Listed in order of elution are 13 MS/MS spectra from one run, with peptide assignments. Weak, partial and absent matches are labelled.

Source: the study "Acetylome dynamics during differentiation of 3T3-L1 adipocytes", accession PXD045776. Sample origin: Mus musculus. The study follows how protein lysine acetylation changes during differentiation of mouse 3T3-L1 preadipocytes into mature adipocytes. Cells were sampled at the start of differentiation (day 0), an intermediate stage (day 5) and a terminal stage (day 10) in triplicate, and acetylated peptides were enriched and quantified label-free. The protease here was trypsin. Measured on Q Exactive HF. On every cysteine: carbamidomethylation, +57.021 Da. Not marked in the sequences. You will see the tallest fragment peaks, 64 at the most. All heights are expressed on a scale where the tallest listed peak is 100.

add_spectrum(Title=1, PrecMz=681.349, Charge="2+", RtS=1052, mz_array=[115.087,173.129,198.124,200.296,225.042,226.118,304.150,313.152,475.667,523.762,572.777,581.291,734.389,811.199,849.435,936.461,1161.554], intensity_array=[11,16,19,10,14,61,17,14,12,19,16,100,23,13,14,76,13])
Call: VTPQSDGSSSK[Acetyl]VK
Confidence: toss-up
Could also be: VTPQSDGSSSKVK[Acetyl] - long shot
Annotated peaks under the best match: y8 (849.44), y9 (936.46), y11 (1161.55), y11²⁺ (581.29), y10-H2O²⁺ (523.76), y11-NH3²⁺ (572.78), a2 (173.13), internal PQ-CO (198.12), internal PQ (226.12), internal PQS (313.15)

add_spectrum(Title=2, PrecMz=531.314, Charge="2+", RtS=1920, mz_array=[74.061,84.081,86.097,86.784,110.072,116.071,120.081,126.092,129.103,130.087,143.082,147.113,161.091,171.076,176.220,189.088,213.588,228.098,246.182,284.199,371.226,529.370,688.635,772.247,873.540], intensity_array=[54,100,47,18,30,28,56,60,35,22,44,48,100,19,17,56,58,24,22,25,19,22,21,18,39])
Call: TSGSSIK[Acetyl]IVK
Confidence: very likely
Chemical formula: C46H84N12O16 | Monoisotopic mass: 1060.6128 Da
Annotated peaks: y1 (147.11), y2 (246.18), y4 (529.37), y8 (873.54), b2 (189.09), y1-H2O (129.10), y1-NH3 (130.09), b2-H2O (171.08), b3-H2O (228.10), a1 (74.06), a2 (161.09), internal IK[Acetyl] (284.20), internal SIK[Acetyl] (371.23), K-NH3 immonium (84.08), L/I immonium (86.10), K(ac)-NH3 immonium (126.09)

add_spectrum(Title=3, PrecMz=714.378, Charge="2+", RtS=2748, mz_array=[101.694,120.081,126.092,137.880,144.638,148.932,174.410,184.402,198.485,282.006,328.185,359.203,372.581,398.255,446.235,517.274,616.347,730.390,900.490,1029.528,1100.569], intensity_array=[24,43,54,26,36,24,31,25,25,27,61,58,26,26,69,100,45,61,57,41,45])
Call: VDLAEK[Acetyl]NVASPSR
Confidence: near certain
Chemical formula: C60H102N18O22 | Monoisotopic mass: 1426.7416 Da
Annotated peaks: y3 (359.20), y4 (446.24), y5 (517.27), y6 (616.35), y7 (730.39), y8 (900.49), y9 (1029.53), y10 (1100.57), b3 (328.19), K(ac)-NH3 immonium (126.09)

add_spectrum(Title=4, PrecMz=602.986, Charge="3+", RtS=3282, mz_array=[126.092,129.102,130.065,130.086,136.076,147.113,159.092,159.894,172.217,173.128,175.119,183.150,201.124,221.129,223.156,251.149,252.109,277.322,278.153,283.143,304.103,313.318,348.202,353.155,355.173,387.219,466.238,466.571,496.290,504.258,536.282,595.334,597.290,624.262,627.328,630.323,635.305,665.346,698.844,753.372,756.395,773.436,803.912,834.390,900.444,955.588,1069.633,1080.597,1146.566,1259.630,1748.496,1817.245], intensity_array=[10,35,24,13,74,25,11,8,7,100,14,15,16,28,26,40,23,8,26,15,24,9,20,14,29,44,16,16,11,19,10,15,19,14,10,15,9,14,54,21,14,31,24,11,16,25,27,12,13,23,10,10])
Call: TVPLHLEEDIRPEMK
Confidence: near certain
Chemical formula: C79H131N21O25S | Monoisotopic mass: 1805.9346 Da
Annotated peaks: y1 (147.11), y2 (278.15), y4 (504.26), y6 (773.44), y6²⁺ (387.22), y9 (1146.57), y10 (1259.63), y10²⁺ (630.32), y11²⁺ (698.84), y13²⁺ (803.91), y13³⁺ (536.28), b2 (201.12), y1-H2O (129.10), y1-NH3 (130.09), y6-NH3 (756.40), a2 (173.13), internal PLH (348.20), internal IRPE (496.29)

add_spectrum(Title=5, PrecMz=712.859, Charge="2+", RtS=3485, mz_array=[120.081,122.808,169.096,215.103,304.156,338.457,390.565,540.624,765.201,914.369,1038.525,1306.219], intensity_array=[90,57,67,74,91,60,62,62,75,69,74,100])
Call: VDATADYICK[Acetyl]VK
Confidence: toss-up
Could also be: VDATADYICKVK[Acetyl] - long shot
Annotated peaks under the best match: y8 (1038.53), b2 (215.10)

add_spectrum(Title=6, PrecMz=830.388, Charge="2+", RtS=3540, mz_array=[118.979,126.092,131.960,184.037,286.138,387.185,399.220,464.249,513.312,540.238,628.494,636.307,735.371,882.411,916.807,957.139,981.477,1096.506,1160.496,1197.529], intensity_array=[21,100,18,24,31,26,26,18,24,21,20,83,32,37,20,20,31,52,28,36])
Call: IDK[Acetyl]TDYM[Oxidation]VGSYGPR
Confidence: very likely
Chemical formula: C72H110N18O25S | Monoisotopic mass: 1658.7610 Da
Annotated peaks: y6 (636.31), y7 (735.37), y8 (882.41), y10 (1160.50), b3 (399.22), y9-CH4SO (981.48), internal DK[Acetyl]T (387.19), K(ac)-NH3 immonium (126.09)

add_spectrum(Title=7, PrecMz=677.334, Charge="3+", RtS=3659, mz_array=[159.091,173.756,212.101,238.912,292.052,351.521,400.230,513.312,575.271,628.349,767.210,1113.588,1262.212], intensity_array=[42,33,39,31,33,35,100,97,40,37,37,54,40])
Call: DQGDK[Acetyl]TMVLEDKDLPQR
Confidence: likely
Could also be: [Acetyl]-DQGDKTMVLEDKDLPQR - long shot
Annotated peaks under the best match: y3 (400.23), y4 (513.31), y5 (628.35), y9 (1113.59)

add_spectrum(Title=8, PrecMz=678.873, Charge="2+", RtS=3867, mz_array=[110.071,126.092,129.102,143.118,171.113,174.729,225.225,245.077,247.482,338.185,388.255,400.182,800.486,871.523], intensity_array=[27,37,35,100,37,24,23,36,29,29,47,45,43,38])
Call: AVDEAADALLK[Acetyl]AK
Confidence: very likely
Could also be: AVDEAADALLKAK[Acetyl] - long shot
Chemical formula: C59H101N15O21 | Monoisotopic mass: 1355.7296 Da
Annotated peaks under the best match: y3 (388.26), y7 (800.49), y8 (871.52), b2 (171.11), y1-H2O (129.10), a2 (143.12), internal DE (245.08), K(ac)-NH3 immonium (126.09)

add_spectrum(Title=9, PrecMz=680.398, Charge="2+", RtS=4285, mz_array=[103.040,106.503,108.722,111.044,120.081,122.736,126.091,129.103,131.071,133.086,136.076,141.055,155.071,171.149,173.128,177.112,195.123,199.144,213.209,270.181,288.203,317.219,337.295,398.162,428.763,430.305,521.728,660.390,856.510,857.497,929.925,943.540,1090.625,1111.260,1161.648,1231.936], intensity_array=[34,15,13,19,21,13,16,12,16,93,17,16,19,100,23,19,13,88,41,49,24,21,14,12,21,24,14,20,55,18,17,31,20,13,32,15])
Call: VVAFSPVTELK[Acetyl]K
Confidence: very likely
Chemical formula: C64H106N14O18 | Monoisotopic mass: 1358.7810 Da
Annotated peaks: y2 (317.22), y3 (430.31), y5 (660.39), y7 (856.51), y7²⁺ (428.76), y8 (943.54), y9 (1090.63), y10 (1161.65), b2 (199.14), b3 (270.18), y1-H2O (129.10), a2 (171.15), F immonium (120.08), K(ac)-NH3 immonium (126.09)

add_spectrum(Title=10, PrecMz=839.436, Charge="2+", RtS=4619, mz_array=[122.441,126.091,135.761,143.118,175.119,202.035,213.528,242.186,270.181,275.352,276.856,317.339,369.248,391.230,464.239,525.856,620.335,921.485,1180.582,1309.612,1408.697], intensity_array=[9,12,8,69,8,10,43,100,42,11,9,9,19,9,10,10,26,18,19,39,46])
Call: VK[Acetyl]VEKSEMEMAKAR
Confidence: very likely
Chemical formula: C70H124N20O23S2 | Monoisotopic mass: 1676.8590 Da
Annotated peaks: y1 (175.12), y10 (1180.58), y11 (1309.61), y12 (1408.70), b2 (270.18), b3 (369.25), a2 (242.19), K(ac)-NH3 immonium (126.09), K(ac) immonium (143.12)

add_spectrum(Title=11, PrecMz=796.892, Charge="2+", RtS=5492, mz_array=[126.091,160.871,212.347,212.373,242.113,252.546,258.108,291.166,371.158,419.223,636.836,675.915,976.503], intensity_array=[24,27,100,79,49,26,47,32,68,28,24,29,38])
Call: [Acetyl]-AQEFVNCK[Acetyl]IQSGK
Confidence: very likely
Chemical formula: C68H109N19O23S | Monoisotopic mass: 1591.7664 Da
Annotated peaks: y3 (291.17), y4 (419.22), y8 (976.50), b2 (242.11), b3 (371.16), K(ac)-NH3 immonium (126.09)

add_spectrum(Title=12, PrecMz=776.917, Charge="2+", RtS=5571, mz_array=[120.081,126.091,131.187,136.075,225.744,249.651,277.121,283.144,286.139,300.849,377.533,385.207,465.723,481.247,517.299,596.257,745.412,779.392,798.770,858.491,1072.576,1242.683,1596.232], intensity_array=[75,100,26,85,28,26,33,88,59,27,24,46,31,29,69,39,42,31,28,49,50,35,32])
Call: FYK[Acetyl]DVLEVGELAK
Confidence: very likely
Chemical formula: C73H113N15O22 | Monoisotopic mass: 1551.8185 Da
Annotated peaks: y5 (517.30), y7 (745.41), y8 (858.49), y10 (1072.58), y11 (1242.68), b3 (481.25), a2 (283.14), internal K[Acetyl]D (286.14), internal K[Acetyl]DV (385.21), F immonium (120.08), K(ac)-NH3 immonium (126.09), Y immonium (136.08)

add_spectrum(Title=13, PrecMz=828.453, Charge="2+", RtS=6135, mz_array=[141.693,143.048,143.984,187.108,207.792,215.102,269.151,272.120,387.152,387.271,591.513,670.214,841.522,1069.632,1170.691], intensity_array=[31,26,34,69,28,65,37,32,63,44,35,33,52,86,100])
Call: DVDGVTDINLGK[Acetyl]LVR
Confidence: very likely
Chemical formula: C71H122N20O25 | Monoisotopic mass: 1654.8890 Da
Annotated peaks: y3 (387.27), y7 (841.52), y9 (1069.63), y10 (1170.69), b2 (215.10), b4 (387.15), a2 (187.11)